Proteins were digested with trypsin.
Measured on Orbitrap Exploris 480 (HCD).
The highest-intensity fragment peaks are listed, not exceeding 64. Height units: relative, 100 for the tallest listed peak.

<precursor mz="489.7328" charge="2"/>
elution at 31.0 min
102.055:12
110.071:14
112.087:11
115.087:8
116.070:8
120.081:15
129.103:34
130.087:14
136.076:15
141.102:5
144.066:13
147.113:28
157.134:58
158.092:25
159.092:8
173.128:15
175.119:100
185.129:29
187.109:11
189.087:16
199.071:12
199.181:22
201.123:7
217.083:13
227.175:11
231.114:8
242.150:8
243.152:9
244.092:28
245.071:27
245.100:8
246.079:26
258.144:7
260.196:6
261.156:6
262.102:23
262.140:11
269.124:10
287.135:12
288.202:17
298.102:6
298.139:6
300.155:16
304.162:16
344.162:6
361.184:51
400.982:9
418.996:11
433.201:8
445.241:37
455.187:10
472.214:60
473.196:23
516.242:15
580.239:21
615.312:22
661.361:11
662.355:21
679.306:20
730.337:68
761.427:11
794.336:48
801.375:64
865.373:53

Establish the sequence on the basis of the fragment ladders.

With m/z 489.7328 and charge 2+, the precursor has a neutral mass of 977.451 Da.

y series | from C-terminus | start H2O + H+ (19.018):
y1 175.119: +156.101 = R
y2 304.162: +129.043 = E
y3 433.201: +129.039 = E
y4 580.239: +147.038 = M(+15.99)
y5 679.306: +99.067 = V
y6 794.336: +115.030 = D
y7 865.373: +71.037 = A
Mass difference, last y ion to MH+: 113.09 = L/I

In the b series, reading runs from the N-terminus and begins at a proton (1.007):
b2 185.129: +184.122 = possibly A + L/I
b3 300.155: +115.026 = D

We match the spectrum to IADVM[Oxidation]EER, calculated mass 977.449 Da. The mass differences alone cannot distinguish L from I.

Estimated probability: 0.99
Peak identities: {"102.055": "E immonium", "112.087": "R-NH3 immonium", "157.134": "a2", "158.092": "y1-NH3", "175.119": "y1", "185.129": "b2", "287.135": "y2-NH3", "300.155": "b3", "304.162": "y2", "433.201": "y3", "516.242": "y4-CH4SO", "580.239": "y4", "615.312": "y5-CH4SO", "679.306": "y5", "730.337": "y6-CH4SO", "794.336": "y6", "801.375": "y7-CH4SO", "865.373": "y7"}